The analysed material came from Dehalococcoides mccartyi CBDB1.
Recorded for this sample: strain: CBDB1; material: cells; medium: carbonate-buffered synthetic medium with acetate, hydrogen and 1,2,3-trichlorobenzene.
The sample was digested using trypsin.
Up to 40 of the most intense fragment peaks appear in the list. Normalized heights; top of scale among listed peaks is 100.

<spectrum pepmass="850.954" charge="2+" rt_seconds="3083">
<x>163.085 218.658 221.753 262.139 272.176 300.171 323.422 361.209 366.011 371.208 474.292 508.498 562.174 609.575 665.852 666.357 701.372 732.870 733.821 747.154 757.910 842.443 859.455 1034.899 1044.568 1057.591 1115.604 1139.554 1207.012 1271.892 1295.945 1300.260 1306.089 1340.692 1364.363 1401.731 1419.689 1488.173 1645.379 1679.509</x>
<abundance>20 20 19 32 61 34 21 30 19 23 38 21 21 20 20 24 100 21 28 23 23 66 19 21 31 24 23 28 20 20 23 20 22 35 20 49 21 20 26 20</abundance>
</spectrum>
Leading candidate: WIATNAGKDGNVIVDK
Assignment confidence: secure
Lower-ranked matches: none in contention
Modified residues: none
Formula: C75H121N21O24
Share of listed intensity explained: 54%
Bonds covered: 9 of 15
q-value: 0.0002
Protein's organism: Dehalococcoides mccartyi
Measured neutral mass: 1699.893 Da
Order not fixed by the main ion series: T4-N5, G7-K8, D9-V12, D15-K16
Fragment annotation:
- y2, 262.14
- a2, 272.18
- b2, 300.17
- y3, 361.21
- b3, 371.21
- y4, 474.29
- y13^2+, 665.85
- y13^2+ 13C, 666.36
- y14^2+, 701.37
- y15^2+, 757.91
- b8, 842.44
- y8, 859.46
- y10, 1044.57
- y11, 1115.60
- b13, 1340.69
- y14, 1401.73